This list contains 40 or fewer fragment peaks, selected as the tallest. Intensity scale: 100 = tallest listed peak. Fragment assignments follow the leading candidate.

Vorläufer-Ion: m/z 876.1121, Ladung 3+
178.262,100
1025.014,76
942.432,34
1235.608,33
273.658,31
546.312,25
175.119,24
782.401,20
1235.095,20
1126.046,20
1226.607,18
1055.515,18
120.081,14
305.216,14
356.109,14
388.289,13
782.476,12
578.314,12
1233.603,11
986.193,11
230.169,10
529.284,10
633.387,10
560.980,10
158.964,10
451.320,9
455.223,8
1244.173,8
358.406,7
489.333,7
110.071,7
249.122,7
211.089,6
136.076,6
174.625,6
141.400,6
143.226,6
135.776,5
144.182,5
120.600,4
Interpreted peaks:
  120.081 Imm-F
  175.119 y1
  273.658 y4^2
  305.216 intact tag
  529.284 y4-17
  546.312 y4
  578.314 b3
  782.401 b5
  942.432 b6
  1025.014 y17^2
  1055.515 b7
  1126.046 y19^2
  1226.607 b19^2
Best candidate: [+304.2071]-ASDGFC[+57.0215]IAQNIELIEDSQRR, 90%
Molecular formula: C104[13C]7H181N31[15N]2O38S | Explained intensity: 47% | Backbone bonds with an ion: 7 of 19 | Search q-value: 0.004 | Stretches of unproven order: S2-D3, G4-F5, A8-D16, S17-R19

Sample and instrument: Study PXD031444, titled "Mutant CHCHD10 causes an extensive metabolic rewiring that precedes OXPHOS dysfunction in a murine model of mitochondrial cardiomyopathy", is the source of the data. Taxonomy: Mus musculus. Recorded for this sample: material: heart. The proteins had been digested by trypsin. The peptide ions were fragmented by HCD; the mass spectrometer was Orbitrap Fusion Lumos.